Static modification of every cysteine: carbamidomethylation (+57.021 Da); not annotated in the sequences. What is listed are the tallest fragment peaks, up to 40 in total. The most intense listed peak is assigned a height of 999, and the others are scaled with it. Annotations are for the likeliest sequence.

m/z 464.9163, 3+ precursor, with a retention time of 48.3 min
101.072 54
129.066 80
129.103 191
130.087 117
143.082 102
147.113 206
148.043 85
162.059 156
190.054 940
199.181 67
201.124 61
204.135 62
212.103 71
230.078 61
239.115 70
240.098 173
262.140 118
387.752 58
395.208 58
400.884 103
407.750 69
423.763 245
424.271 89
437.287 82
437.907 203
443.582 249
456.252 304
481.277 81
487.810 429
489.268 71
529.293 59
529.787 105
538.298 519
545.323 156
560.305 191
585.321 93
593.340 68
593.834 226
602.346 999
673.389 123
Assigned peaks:
* 129.103 = y1-H2O
* 130.087 = y1-NH3
* 147.113 = y1
* 162.059 = a1
* 190.054 = b1
* 201.124 = internal TV
* 230.078 = internal ND
* 240.098 = b2-CH4SO
* 387.752 = y6++
* 437.287 = y7++
* 443.582 = precursor-CH4SO+++
* 487.810 = y8++
* 545.323 = y9++
* 593.340 = y10-H2O++
* 593.834 = y10-NH3++
* 602.346 = y10++
Candidate peptides:
- (+42.01)-M(+15.99)NDTVTIRTRK 99%
Modified residues: acetylation on the N-terminus and oxidation on M1
Formula: C56H101N19O20S
Theoretical neutral mass: 1391.7191 Da
Share of listed intensity explained: 58%
Cleavages seen: 6 of 10
From protein: Small ribosomal subunit protein eS24 (RPS24, P62847)
Position in protein: 1-11
Measured neutral mass: 1391.727 Da

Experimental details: Species: Homo sapiens. Experimental condition: material: colorectal tissue, microdissected cells (FFPE); clinical group: cancer. Proteins were digested with trypsin. Ions fragmented via HCD.